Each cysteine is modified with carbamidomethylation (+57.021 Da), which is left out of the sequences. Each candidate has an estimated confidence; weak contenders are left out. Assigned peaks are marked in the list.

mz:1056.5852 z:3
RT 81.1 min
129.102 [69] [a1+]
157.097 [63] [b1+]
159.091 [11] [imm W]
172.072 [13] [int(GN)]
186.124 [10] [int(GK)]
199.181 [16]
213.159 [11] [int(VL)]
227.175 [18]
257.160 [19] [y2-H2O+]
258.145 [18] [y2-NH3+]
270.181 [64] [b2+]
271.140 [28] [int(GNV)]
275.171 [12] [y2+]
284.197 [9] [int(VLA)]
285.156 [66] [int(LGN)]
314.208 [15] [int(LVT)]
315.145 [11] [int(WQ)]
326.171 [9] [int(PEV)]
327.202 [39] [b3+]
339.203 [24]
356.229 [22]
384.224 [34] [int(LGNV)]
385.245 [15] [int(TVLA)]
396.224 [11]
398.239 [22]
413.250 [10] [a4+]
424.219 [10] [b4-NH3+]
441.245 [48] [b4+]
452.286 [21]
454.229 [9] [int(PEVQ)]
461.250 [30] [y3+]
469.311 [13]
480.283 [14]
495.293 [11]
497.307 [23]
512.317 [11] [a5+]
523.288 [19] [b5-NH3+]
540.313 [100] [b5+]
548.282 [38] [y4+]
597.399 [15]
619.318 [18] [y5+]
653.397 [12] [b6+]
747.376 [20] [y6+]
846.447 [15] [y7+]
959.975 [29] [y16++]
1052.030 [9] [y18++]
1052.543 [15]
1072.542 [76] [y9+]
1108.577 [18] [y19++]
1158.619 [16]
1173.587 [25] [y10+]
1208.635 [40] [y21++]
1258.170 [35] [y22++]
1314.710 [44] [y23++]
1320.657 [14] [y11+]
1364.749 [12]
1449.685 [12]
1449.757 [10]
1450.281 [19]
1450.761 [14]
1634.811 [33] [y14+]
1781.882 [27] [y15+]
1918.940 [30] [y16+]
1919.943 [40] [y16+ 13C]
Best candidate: (carb)-LLGNVLVTVLAIHFGKEFTPEVQASWQK (99%)
Mods: carbamylation on the N-terminus
Chemical formula: C148H231N37O40
Theoretical neutral mass: 3166.7179 Da
Precursor error: +5.0 ppm

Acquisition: Sample organism: Homo sapiens. Conditions of this sample: clinical group: histologically normal; time: fetal; material: testis; extract: basic reversed-phase peptide fractionation; method: basic reversed-phase fractionation, LTQ Orbitrap Elite; fraction: 05. The proteins underwent trypsin digestion. The fragments were produced by HCD.